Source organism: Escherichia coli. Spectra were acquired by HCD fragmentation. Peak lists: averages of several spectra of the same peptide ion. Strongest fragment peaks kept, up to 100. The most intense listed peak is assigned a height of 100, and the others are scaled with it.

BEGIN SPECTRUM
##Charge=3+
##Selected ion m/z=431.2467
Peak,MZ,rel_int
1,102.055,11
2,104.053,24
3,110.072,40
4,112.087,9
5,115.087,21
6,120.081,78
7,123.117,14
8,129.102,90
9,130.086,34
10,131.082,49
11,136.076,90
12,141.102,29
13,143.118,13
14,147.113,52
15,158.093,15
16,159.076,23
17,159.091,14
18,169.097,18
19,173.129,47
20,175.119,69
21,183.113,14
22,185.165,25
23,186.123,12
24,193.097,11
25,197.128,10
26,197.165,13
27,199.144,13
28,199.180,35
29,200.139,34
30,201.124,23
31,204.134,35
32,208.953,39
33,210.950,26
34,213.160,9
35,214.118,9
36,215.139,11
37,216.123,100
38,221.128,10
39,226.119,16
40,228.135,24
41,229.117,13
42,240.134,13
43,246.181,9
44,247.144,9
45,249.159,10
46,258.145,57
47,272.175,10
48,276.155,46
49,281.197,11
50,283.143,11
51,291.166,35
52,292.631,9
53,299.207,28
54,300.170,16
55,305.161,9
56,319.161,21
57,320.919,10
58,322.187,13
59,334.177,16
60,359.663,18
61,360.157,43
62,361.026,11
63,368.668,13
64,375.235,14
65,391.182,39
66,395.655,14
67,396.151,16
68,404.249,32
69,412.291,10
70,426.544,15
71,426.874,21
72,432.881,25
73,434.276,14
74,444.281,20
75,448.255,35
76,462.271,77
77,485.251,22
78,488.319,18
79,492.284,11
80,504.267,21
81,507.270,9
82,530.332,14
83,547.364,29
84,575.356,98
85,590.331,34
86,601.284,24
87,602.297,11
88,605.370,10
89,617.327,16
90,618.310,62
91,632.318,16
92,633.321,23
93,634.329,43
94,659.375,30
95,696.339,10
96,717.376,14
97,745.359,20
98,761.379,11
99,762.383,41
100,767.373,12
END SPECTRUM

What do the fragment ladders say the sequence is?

Precursor neutral mass is 1290.718 Da (m/z 431.2467, charge state 3+).

y ions in order from the C-terminus, measured from water plus a proton (19.018):
y1 147.113: +128.095 = K
y2 276.155: +129.042 = E
y3 391.182: +115.027 = D
y4 504.267: +113.085 = L/I
y5 618.310: +114.043 = N
y6 717.376: +99.066 = V
The whole peptide (MH+) lies 574.35 above the last y ion, matching a gap that this step does not resolve

b-ion series, N-terminus onward, starting at 1.007 (a proton):
b2 186.123: +185.116 = perhaps G + K (order unknown)
b3 299.207: +113.084 = L/I
b4 462.271: +163.064 = Y
b5 575.356: +113.085 = L/I

Reading, N- to C-terminus: <gap 185.116>LYLVNLDEK (unresolved stretches are given as masses). L = Leu or Ile.

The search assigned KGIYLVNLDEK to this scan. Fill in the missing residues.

185.116 Da is KG, whose residues add up to 185.116.
The whole peptide comes to 1290.718 Da, against 1290.718 measured.

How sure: 0.99
Annotation:
575.36	b5+
129.10	y1-H2O+
136.08	Imm-Y
462.27	b4+
618.31	y5+
258.15	y2-H2O+
147.11	y1+
276.16	y2+
391.18	y3+
130.09	y1-NH3+
141.10	b3-H2O++
547.36	a5+
299.21	b3+
601.28	y5-NH3+
504.27	y4+
169.10	b2-NH3+
334.18	internal-GIY
717.38	y6+
434.28	a4+
186.12	b2+
102.06	Imm-E
281.20	b3-H2O+
602.30	y5-NH3+ 13C